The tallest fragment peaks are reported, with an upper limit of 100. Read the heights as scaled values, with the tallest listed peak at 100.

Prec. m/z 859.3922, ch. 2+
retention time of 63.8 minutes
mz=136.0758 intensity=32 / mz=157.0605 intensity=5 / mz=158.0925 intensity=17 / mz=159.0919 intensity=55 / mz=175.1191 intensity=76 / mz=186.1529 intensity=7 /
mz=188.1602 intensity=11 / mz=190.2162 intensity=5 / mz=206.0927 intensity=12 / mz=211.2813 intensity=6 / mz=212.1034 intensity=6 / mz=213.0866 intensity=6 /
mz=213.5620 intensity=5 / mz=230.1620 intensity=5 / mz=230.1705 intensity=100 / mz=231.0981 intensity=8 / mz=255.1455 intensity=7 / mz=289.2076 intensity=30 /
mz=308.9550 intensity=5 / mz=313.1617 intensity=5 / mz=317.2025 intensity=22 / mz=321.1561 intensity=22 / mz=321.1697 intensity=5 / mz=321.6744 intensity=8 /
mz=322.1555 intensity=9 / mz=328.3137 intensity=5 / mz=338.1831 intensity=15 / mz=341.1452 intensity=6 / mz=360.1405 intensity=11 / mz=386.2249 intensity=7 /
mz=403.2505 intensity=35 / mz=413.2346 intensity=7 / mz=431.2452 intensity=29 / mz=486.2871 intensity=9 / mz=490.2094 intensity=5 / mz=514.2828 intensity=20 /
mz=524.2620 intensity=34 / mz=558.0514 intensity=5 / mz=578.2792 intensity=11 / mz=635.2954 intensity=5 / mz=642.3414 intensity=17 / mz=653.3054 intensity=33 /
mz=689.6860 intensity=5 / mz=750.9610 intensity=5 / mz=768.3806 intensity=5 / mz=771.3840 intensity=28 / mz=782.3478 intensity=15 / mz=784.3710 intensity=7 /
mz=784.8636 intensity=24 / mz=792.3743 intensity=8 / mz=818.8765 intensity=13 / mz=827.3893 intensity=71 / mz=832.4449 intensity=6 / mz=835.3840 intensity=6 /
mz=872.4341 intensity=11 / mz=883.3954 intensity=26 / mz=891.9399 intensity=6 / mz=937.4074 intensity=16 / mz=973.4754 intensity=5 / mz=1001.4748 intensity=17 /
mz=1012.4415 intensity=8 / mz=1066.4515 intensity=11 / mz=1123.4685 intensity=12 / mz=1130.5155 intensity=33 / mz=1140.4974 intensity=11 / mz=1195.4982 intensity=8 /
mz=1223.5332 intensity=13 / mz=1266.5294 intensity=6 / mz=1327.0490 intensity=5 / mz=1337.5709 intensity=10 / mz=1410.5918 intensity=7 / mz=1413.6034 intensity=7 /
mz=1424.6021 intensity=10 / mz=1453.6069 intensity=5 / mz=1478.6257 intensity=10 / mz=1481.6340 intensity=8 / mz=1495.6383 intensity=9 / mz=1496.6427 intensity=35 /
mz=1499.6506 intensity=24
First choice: (+229.16)-SNM(+15.99)QETEEWYR 99%
Modifications: a TMT 6/10/11-plex tag on the N-terminus and oxidation on M3; Precursor error: +4.8 ppm; Matched intensity: 69%; Cleavages seen: 10 of 10; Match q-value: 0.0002; Specificity: one end was not made by the enzyme; Order not shown by the fragments: none
Fragment ions:
175.1191,y1
338.1831,y2
524.2620,y3
653.3054,y4
782.3478,y5
883.3954,y6
1012.4415,y7
1140.4974,y8
317.2025,b1
431.2452,b2
578.2792,b3
835.3840,b5
158.0925,y1-NH3
321.1561,y2-NH3
635.2954,y4-H2O
1123.4685,y8-NH3
1223.5332,y9-CH4SO
1337.5709,y10-CH4SO
413.2346,b2-H2O
514.2828,b3-CH4SO
642.3414,b4-CH4SO
771.3840,b5-CH4SO
872.4341,b6-CH4SO
1001.4748,b7-CH4SO
1130.5155,b8-CH4SO
289.2076,a1
403.2505,a2
827.3893,prec-CH4SO++
213.0866,internal ET-H2O
231.0981,internal ET
360.1405,internal ETE
136.0758,imm(Y)
159.0919,imm(W)
230.1705,intact tag

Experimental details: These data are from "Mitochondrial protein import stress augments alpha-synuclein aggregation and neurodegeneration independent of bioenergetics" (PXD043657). Taxonomy: Mus musculus. The sample: material: spinal cord, Triton X-100 insoluble fraction; extract: 0.5% Triton X-100 insoluble fraction. The proteins were cleaved with trypsin. Measurements were performed with Orbitrap Fusion Lumos as the instrument.